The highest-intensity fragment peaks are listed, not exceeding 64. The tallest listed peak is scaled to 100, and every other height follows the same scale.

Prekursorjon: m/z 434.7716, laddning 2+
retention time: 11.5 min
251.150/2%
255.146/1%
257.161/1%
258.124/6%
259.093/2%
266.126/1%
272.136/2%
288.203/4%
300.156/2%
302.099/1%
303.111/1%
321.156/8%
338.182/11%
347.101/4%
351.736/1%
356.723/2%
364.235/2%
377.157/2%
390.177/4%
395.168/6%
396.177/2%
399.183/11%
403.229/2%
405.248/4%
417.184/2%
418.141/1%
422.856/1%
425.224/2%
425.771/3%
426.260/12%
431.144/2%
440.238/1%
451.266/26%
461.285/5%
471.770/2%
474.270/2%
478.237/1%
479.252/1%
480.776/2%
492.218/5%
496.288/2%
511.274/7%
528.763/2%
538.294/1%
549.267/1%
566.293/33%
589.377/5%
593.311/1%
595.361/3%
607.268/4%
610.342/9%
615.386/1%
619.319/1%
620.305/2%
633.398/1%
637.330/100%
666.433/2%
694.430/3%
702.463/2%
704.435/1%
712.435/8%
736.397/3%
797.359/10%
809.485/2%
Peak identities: 615.386 [y5+]; 712.435 [y6+ +P]; 356.723 [y6++]; 496.288 [b4+]; 595.361 [b5+ +V]; 694.430 [b6+ +V]; 257.161 [y2-NH3+]; 666.433 [a6+]; 425.771 [p-H2O++]; 426.260 [p-NH3++]
Proposed sequence: RPIEVVR
Conf.: 0.85
Also possible: RLPVEVR (prob. 0.05)
Calculated monoisotopic mass: 867.5290 Da
Precursor mass error: -0.4 ppm
Backbone bonds with an ion: 5 of 6
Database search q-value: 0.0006
Observed mass: 867.529 Da
Likely also present: AC[Carbamidomethyl]ADIYR/2 at m/z 434.70, with 338.182 [y2+]; 418.141 [b4+]; 451.266 [y3+]; 566.293 [y4+]; 637.330 [y5+]

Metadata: Taxon: Myxococcus xanthus. Experimental condition: material: cells; treatment: biotin 100 µM and cephalexin 35 µg/ml; time: 4 h; medium: 1% CTT liquid medium; extract: streptavidin enrichment of biotinylated proteins, on-bead tryptic digest. For digestion, trypsin was used. Instrument: Orbitrap Exploris 480; fragmentation: HCD.